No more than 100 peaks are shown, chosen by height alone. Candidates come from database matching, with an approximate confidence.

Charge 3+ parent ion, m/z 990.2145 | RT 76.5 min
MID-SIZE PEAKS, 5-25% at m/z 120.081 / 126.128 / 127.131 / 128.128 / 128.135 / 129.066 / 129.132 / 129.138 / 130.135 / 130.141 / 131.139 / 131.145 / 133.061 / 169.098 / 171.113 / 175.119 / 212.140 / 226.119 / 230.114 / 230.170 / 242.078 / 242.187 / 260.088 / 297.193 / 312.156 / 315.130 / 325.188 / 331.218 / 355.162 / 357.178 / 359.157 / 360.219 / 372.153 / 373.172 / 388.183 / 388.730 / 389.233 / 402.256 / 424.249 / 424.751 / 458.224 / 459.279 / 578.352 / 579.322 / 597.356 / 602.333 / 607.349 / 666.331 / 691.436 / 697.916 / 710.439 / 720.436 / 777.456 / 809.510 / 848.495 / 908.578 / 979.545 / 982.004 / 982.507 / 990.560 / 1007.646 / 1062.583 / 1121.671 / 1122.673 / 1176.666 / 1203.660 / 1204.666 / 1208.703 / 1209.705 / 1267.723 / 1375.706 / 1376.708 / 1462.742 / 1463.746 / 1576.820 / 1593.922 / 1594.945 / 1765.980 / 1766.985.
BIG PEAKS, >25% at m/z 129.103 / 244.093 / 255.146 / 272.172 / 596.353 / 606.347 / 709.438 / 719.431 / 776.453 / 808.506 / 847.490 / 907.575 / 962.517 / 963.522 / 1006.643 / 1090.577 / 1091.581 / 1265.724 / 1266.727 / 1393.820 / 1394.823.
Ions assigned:
| m/z | ion |
|---|---|
| 1265.724 | y_13 |
| 596.353 | y_6 |
| 1266.727 | y_13 iso1 |
| 1006.643 | y_10 |
| 808.506 | y_8 |
| 907.575 | y_9 |
| 244.093 | int(GAD) |
| 709.438 | y_7 |
| 255.146 | y_2-NH3 |
| 272.172 | y_2 |
| 1208.703 | y_12 |
| 130.141 | reporter ion |
| 597.356 | y_6 iso1 |
| 1007.646 | y_10 iso1 |
| 127.131 | reporter ion |
| 128.128 | reporter ion |
| 131.139 | reporter ion |
| 230.170 | tag ion |
| 131.145 | reporter ion |
| 908.578 | y_9 iso1 |
| 1121.671 | y_11 |
| 1209.705 | y_12 iso1 |
| 325.188 | int(PAGV) |
| 809.510 | y_8 iso1 |
| 126.128 | reporter ion |
| 710.439 | y_7 iso1 |
| 260.088 | int(GDS) |
| 129.138 | reporter ion |
| 1122.673 | y_11 iso1 |
| 226.119 | int(PAG) |
| 982.507 | b_18^2+ iso1 |
| 175.119 | y_1 |
| 1267.723 | y_13 iso2 |
| 120.081 | imm F |
| 982.004 | b_18^2+ |
| 230.114 | b_3 |
| 372.153 | int(GADQ) |
| 129.132 | reporter ion |
| 128.135 | reporter ion |
| 357.178 | int(DQL) |
| 315.130 | int(ADQ) |
| 579.322 | y_6-NH3 |
| 373.172 | int(LGDS) |
| 130.135 | reporter ion |
| 242.078 | int(GDS-H2O) |
| 359.157 | int(GSDV) |
Shortlist:
1) TAGFIGADQLGDSLK[TMT6plex]GSDVVVIPAGVPR	99%
Calculated monoisotopic mass: 2967.6232 Da
Precursor error: -0.5 ppm
Share of listed intensity explained: 49%
Bond coverage: 11 of 27
Protein: Malate dehydrogenase, mitochondrial (Mdh2, Q9VEB1)
Neutral mass: 2967.622 Da
Order taken from the database: T1-G3, F4-K15, P23-V26

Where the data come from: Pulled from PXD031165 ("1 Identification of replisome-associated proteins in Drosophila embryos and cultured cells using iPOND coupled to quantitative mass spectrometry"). Species: Drosophila melanogaster. Recorded for this sample: extract: iPOND streptavidin pull-down of EdU-labelled nascent chromatin; multiplexed conditions: EdU pulse and thymidine chase replicates. Protein digestion was performed with trypsin. Fragment ions were generated by HCD.